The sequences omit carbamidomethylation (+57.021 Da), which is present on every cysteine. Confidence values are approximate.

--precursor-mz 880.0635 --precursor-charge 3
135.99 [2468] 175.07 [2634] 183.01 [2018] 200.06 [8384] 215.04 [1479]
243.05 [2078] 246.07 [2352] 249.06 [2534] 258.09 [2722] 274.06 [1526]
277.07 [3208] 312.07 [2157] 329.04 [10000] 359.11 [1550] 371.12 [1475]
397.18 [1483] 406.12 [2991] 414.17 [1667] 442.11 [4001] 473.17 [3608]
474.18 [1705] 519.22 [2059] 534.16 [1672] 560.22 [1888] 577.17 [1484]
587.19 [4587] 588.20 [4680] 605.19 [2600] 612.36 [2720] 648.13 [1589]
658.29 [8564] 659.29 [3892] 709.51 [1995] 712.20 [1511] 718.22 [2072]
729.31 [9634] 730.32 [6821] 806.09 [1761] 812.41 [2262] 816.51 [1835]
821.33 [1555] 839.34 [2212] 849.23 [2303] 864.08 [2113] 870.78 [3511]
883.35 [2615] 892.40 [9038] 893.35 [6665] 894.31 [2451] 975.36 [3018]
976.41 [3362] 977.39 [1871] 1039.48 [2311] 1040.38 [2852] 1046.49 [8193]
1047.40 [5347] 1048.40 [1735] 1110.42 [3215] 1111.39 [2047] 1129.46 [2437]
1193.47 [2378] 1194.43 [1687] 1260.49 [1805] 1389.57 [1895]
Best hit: AQEIYIVCSGEMM[Oxidation]AM[Oxidation]YAANNIAR - toss-up; alternatively AQEIYIVCSGEM[Oxidation]MAM[Oxidation]YAANNIAR - toss-up
The site of the modification is ambiguous.
Protein match: Nitrogenase iron protein (nifH, O34106); Organism: Trichodesmium erythraeum; Observed mass: 2637.169 Da
Annotated peaks under the best match:
135.99: immonium Y
175.07: y1
183.01: b2-17
200.06: b2
246.07: y2
312.07: b3-17
329.04: b3
359.11: y3
414.17: a4
442.11: b4
473.17: y4
577.17: a5
587.19: y5
588.20: b5-17
605.19: b5
658.29: y6
659.29: y6 13C
712.20: y7-17
718.22: b6
729.31: y7
892.40: y8
893.35: y8 13C
1039.48: y9
1046.49: b9-18
1047.40: b9-18 13C
1110.42: y10
1111.39: y10 13C

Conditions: The sample was obtained from Trichodesmium erythraeum IMS101. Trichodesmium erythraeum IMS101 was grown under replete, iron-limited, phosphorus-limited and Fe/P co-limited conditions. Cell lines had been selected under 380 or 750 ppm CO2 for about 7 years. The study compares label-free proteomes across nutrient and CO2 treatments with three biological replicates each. Sample conditions: strain: IMS101. Digest: trypsin. Mass spectrometer used: Orbitrap Fusion. Low-resolution MS/MS; allow 0.5 m/z on fragment masses.